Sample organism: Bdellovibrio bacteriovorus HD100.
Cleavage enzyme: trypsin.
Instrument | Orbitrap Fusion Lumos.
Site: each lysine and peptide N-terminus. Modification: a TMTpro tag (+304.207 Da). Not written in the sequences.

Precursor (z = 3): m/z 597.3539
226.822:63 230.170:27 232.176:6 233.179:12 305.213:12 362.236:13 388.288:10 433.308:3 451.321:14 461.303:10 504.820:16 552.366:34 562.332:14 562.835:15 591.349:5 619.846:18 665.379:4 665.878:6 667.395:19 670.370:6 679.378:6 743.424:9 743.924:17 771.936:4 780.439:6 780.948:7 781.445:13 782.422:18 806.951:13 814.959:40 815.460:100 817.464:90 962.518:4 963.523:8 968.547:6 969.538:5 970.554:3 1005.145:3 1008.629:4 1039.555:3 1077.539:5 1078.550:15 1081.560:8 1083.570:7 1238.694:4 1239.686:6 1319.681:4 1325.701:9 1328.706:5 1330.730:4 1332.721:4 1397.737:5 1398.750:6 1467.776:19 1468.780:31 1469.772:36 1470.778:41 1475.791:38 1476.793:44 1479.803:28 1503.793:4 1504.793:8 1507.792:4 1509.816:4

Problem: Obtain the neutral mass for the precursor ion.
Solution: Neutral mass = 3 × (m/z − 1.00728) = 1789.040 Da.

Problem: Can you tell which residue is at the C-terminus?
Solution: K, lysine.

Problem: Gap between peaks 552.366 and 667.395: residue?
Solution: The gap equals 115.029 and corresponds to aspartate (D), which has a residue mass of 115.027.

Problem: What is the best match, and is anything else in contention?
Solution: GVKDDDTK
Match confidence: 99%

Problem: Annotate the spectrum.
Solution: y_1 at 451.32, y_2 at 552.37, y_3 at 667.40, y_4 at 782.42, y_6^2 at 665.38, b_1 at 362.24, b_2 at 461.30, b_4 at 1008.63, b_4^2 at 504.82, b_5^2 at 562.33, b_6 at 1238.69, b_6^2 at 619.85, b_7^2 at 670.37, a_2 at 433.31, precursor-H2O^3 at 591.35, intact tag at 305.21, b_5^2+i at 562.84, y_6^2+i at 665.88

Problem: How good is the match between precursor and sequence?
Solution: The computed m/z is 597.3540; the error is therefore -0.2 ppm.

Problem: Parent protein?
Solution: Lipoprotein signal peptidase (lspA, Q6MI15), residues 87 to 94.

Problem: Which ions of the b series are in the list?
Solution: b1, b2, b4, b5, b6 and b7.

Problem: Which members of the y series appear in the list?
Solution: y1, y2, y3, y4 and y6.